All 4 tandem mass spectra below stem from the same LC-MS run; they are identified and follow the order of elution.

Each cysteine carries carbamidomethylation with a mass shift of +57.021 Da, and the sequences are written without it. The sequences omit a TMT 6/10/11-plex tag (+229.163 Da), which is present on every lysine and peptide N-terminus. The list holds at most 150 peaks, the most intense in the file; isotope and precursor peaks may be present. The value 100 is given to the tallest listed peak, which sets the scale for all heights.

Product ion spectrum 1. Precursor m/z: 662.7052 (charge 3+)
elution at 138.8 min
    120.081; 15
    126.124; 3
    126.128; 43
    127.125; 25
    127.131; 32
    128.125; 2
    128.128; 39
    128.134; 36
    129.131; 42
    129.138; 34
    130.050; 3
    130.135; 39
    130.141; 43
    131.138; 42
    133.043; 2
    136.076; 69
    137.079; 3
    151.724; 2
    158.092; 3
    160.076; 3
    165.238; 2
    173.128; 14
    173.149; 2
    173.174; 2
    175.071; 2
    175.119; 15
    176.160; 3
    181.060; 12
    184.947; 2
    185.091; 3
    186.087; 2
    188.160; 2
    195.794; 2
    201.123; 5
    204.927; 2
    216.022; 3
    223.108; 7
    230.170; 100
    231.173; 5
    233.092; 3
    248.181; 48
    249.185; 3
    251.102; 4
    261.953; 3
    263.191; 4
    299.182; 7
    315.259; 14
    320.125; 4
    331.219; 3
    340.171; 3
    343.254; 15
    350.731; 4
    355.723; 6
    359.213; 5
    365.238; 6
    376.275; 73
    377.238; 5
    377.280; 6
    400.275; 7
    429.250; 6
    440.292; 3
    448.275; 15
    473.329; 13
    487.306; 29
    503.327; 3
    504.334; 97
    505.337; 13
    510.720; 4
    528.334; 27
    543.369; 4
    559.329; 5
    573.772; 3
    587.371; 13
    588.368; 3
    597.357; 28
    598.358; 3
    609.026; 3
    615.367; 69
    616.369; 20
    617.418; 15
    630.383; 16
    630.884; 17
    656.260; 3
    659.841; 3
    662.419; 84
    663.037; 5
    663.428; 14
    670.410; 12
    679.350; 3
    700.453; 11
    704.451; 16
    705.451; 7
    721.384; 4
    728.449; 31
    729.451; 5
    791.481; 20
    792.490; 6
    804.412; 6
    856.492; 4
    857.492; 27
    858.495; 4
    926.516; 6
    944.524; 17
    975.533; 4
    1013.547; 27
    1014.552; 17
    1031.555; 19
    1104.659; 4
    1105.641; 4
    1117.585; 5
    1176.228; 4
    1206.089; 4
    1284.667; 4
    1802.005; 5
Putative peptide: LGQSIESSYSSIQK selected as M+1
Est. probability: 0.99
Mods: only the fixed ones; Molecular formula: C81[13C]8H147N19[15N]2O29; Theoretical neutral mass: 1984.0883 Da
Explained peaks:
- 376.275: y1
- 504.334: y2
- 617.418: y3
- 704.451: y4
- 791.481: y5
- 343.254: b1
- 400.275: b2
- 528.334: b3
- 615.367: b4
- 728.449: b5
- 857.492: b6
- 944.524: b7
- 1031.555: b8
- 487.306: y2-NH3
- 597.357: b4-H2O
- 926.516: b7-H2O
- 1013.547: b8-H2O
- 315.259: a1
- 587.371: a4
- 700.453: a5
- 158.092: int GQ-CO
- 173.128: int SI-CO
- 175.071: int SS
- 186.087: int GQ
- 201.123: int SI
- 223.108: int SY-CO
- 233.092: int SY-H2O
- 251.102: int SY
- 136.076: immonium Y
- 230.170: intact tag
- 126.124: reporter ion
- 126.128: reporter ion
- 127.125: reporter ion
- 127.131: reporter ion
- 128.125: reporter ion
- 128.128: reporter ion
- 128.134: reporter ion
- 129.131: reporter ion
- 129.138: reporter ion
- 130.135: reporter ion
- 130.141: reporter ion
- 131.138: reporter ion
- 137.079: immonium Y M+1
- 231.173: intact tag M+1
- 377.280: y1 M+1
- 505.337: y2 M+1
- 598.358: b4-H2O M+1
- 616.369: b4 M+1
- 705.451: y4 M+1
- 729.451: b5 M+1
- 792.490: y5 M+1
- 858.495: b6 M+1
- 1014.552: b8-H2O M+1

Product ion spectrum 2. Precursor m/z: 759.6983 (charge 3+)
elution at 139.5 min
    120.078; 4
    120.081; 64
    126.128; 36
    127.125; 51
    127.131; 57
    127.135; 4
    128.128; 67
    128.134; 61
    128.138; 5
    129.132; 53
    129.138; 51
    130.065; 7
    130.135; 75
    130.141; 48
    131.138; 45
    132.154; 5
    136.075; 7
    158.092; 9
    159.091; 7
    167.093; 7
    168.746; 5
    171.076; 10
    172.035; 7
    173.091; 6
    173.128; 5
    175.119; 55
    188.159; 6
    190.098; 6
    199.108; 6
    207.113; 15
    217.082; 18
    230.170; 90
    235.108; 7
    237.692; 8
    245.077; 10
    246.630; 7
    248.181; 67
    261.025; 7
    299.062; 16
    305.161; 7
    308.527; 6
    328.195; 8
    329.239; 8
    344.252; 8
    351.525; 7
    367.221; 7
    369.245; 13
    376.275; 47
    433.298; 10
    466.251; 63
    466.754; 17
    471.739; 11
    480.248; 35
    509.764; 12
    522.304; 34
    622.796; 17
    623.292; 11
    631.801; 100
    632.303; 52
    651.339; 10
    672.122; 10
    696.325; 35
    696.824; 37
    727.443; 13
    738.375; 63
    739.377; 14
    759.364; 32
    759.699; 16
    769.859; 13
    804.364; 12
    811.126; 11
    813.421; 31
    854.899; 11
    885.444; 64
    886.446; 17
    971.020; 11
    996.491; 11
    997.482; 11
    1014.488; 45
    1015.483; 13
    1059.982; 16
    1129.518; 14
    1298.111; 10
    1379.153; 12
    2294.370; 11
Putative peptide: RWSGNESTDEFSELSFR selected as M+1
Est. probability: 0.99
Mods: only the fixed ones; Molecular formula: C96[13C]4H147N26[15N]O34; Theoretical neutral mass: 2275.0708 Da
Explained peaks:
- 175.119: y1
- 522.304: y4
- 651.339: y5
- 738.375: y6
- 885.444: y7
- 1014.488: y8
- 1129.518: y9
- 480.248: b6++
- 631.801: b9++
- 696.325: b10++
- 769.859: b11++
- 158.092: y1-NH3
- 305.161: y2-NH3
- 813.421: b5-NH3
- 471.739: b6-NH3++
- 622.796: b9-H2O++
- 804.364: b12-H2O++
- 759.364: p+++
- 207.113: int FS-CO
- 217.082: int ES
- 235.108: int FS
- 245.077: int DE
- 120.081: immonium F
- 159.091: immonium W
- 230.170: intact tag
- 126.128: reporter ion
- 127.125: reporter ion
- 127.131: reporter ion
- 127.135: reporter ion
- 128.128: reporter ion
- 128.134: reporter ion
- 128.138: reporter ion
- 129.132: reporter ion
- 129.138: reporter ion
- 130.135: reporter ion
- 130.141: reporter ion
- 131.138: reporter ion
- 623.292: b9-H2O++ M+1
- 632.303: b9++ M+1
- 696.824: b10++ M+1
- 739.377: y6 M+1
- 759.699: p+++ M+1
- 886.446: y7 M+1
- 1015.483: y8 M+1

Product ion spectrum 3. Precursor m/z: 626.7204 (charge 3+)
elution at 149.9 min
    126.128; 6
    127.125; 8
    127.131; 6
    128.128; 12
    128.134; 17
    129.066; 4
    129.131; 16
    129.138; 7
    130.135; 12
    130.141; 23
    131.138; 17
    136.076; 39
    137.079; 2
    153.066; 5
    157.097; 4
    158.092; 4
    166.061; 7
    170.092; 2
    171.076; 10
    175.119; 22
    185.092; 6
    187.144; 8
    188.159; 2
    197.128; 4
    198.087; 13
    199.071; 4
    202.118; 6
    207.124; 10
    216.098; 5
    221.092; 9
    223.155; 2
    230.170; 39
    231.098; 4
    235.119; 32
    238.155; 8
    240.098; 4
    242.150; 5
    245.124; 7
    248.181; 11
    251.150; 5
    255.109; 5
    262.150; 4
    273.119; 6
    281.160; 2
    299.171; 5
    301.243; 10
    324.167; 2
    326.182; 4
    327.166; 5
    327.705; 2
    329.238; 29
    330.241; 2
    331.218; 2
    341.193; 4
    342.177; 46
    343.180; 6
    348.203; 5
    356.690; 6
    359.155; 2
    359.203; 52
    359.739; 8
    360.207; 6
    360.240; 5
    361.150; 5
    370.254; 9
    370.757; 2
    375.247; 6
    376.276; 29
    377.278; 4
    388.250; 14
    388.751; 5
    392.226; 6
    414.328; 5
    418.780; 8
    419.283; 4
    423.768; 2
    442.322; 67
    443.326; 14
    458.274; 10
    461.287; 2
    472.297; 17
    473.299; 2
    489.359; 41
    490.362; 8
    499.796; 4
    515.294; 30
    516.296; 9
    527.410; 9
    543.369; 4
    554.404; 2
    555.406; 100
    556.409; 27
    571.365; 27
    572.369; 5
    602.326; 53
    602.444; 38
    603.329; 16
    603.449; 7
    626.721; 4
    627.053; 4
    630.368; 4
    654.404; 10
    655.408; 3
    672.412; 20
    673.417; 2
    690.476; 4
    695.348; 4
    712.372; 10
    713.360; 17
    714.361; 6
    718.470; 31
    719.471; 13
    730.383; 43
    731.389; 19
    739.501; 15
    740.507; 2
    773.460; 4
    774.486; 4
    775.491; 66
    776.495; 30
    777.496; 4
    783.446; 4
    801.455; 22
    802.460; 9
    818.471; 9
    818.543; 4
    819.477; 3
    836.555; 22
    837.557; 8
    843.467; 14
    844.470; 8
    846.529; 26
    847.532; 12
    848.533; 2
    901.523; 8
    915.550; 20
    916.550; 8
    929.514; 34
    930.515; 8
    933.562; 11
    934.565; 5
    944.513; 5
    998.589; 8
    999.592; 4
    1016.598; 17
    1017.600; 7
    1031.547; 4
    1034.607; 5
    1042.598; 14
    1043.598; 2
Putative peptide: ELVTQ[+0.9840]QLPHLLK
Est. probability: 0.98
Mods: deamidation on Q5; Molecular formula: C81[13C]8H150N18[15N]2O23; Theoretical neutral mass: 1877.1392 Da
Explained peaks:
- 376.276: y1
- 489.359: y2
- 602.444: y3
- 739.501: y4
- 370.254: y4++
- 836.555: y5
- 418.780: y5++
- 654.404: y9++
- 472.297: b2
- 571.365: b3
- 672.412: b4
- 801.455: b5
- 929.514: b6
- 1042.598: b7
- 783.446: b5-H2O
- 331.218: a1
- 543.369: a3
- 773.460: a5
- 901.523: a6
- 626.721: p+++
- 348.203: int LPH
- 359.155: int TQ[+0.9840]Q
- 461.287: int LPHL
- 230.170: intact tag
- 126.128: reporter ion
- 127.125: reporter ion
- 127.131: reporter ion
- 128.128: reporter ion
- 128.134: reporter ion
- 129.131: reporter ion
- 129.138: reporter ion
- 130.135: reporter ion
- 130.141: reporter ion
- 131.138: reporter ion
- 370.757: y4++ M+1
- 377.278: y1 M+1
- 419.283: y5++ M+1
- 473.299: b2 M+1
- 490.362: y2 M+1
- 572.369: b3 M+1
- 603.449: y3 M+1
- 627.053: p+++ M+1
- 673.417: b4 M+1
- 740.507: y4 M+1
- 802.460: b5 M+1
- 837.557: y5 M+1
- 930.515: b6 M+1
- 1043.598: b7 M+1

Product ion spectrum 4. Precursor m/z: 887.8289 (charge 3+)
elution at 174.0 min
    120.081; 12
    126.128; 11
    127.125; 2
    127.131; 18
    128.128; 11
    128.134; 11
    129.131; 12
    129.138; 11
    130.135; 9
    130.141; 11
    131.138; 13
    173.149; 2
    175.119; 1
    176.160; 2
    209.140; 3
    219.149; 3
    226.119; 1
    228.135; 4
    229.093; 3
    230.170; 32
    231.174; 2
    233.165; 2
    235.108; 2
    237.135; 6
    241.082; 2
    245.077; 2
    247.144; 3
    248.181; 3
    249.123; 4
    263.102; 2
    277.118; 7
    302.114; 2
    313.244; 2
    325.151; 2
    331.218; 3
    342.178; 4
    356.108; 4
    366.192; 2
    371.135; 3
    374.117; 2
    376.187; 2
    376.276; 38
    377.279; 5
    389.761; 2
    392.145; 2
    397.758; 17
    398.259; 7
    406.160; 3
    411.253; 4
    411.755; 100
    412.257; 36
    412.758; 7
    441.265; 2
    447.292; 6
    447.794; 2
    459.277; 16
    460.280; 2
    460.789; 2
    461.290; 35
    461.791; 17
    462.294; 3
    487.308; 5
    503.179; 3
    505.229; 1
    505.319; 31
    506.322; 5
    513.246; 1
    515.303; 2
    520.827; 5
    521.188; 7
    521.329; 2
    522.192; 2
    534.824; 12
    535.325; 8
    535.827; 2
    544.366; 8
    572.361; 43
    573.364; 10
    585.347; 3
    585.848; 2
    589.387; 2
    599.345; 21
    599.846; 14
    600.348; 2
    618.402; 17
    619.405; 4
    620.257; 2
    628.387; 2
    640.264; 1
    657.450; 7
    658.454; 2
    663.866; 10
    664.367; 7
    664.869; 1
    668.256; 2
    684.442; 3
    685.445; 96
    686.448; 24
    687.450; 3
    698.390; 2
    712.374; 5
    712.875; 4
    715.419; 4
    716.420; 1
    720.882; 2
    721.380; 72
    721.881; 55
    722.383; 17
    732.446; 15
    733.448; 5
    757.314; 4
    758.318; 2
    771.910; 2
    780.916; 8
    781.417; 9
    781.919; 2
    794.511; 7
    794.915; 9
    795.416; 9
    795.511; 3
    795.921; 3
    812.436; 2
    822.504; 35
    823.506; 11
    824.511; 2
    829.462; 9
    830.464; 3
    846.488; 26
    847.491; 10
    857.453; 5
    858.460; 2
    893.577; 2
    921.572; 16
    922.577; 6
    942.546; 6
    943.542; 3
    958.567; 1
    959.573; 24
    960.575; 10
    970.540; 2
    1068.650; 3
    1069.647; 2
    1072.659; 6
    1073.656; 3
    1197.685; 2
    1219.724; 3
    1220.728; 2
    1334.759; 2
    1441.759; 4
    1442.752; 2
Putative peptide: TQLLHVFEEDFILNNLEK selected as M+1
Est. probability: 0.99
Mods: only the fixed ones; Molecular formula: C117[13C]8H196N26[15N]2O35; Theoretical neutral mass: 2659.4627 Da
Explained peaks:
- 376.276: y1
- 505.319: y2
- 618.402: y3
- 732.446: y4
- 846.488: y5
- 959.573: y6
- 1072.659: y7
- 1219.724: y8
- 1334.759: y9
- 331.218: b1
- 459.277: b2
- 572.361: b3
- 685.445: b4
- 822.504: b5
- 411.755: b5++
- 921.572: b6
- 461.290: b6++
- 1068.650: b7
- 534.824: b7++
- 1197.685: b8
- 599.345: b8++
- 663.866: b9++
- 1441.759: b10
- 721.380: b10++
- 794.915: b11++
- 487.308: y2-H2O
- 715.419: y4-NH3
- 829.462: y5-NH3
- 942.546: y6-NH3
- 441.265: b2-H2O
- 712.374: b10-H2O++
- 544.366: a3
- 657.450: a4
- 794.511: a5
- 893.577: a6
- 209.140: int HV-CO
- 219.149: int VF-CO
- 228.135: int LN
- 229.093: int NN
- 235.108: int DF-CO
- 237.135: int HV
- 245.077: int ED
- 247.144: int VF
- 249.123: int FE-CO
- 263.102: int DF
- 277.118: int FE
- 342.178: int LNN
- 356.108: int EED-H2O
- 374.117: int EED
- 376.187: int VFE
- 392.145: int EDF
- 406.160: int FEE
- 505.229: int VFEE
- 513.246: int HVFE
- 521.188: int FEED
- 120.081: immonium F
- 230.170: intact tag
- 126.128: reporter ion
- 127.125: reporter ion
- 127.131: reporter ion
- 128.128: reporter ion
- 128.134: reporter ion
- 129.131: reporter ion
- 129.138: reporter ion
- 130.135: reporter ion
- 130.141: reporter ion
- 131.138: reporter ion
- 231.174: intact tag M+1
- 377.279: y1 M+1
- 412.257: b5++ M+1
- 412.758: b5++ M+2
- 460.280: b2 M+1
- 461.791: b6++ M+1
- 462.294: b6++ M+2
- 506.322: y2 M+1
- 522.192: int FEED M+1
- 535.325: b7++ M+1
- 535.827: b7++ M+2
- 573.364: b3 M+1
- 599.846: b8++ M+1
- 600.348: b8++ M+2
- 619.405: y3 M+1
- 658.454: a4 M+1
- 664.367: b9++ M+1
- 664.869: b9++ M+2
- 686.448: b4 M+1
- 687.450: b4 M+2
- 712.875: b10-H2O++ M+1
- 716.420: y4-NH3 M+1
- 721.881: b10++ M+1
- 722.383: b10++ M+2
- 733.448: y4 M+1
- 795.416: b11++ M+1
- 795.511: a5 M+1
- 795.921: b11++ M+2
- 823.506: b5 M+1
- 824.511: b5 M+2
- 830.464: y5-NH3 M+1
- 847.491: y5 M+1
- 922.577: b6 M+1
- 943.542: y6-NH3 M+1
- 960.575: y6 M+1
- 1069.647: b7 M+1
- 1073.656: y7 M+1
- 1220.728: y8 M+1
- 1442.752: b10 M+1

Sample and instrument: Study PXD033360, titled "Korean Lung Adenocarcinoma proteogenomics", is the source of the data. The sample under study is from Homo sapiens. The sample: material: lung tissue; clinical group: never-smoker lung adenocarcinoma without EGFR or ALK alteration; extract: tryptic peptides, high-pH reversed-phase fraction, global proteome; fraction: 5. Proteins were digested with trypsin. Fragmentation: HCD; instrument: Q Exactive.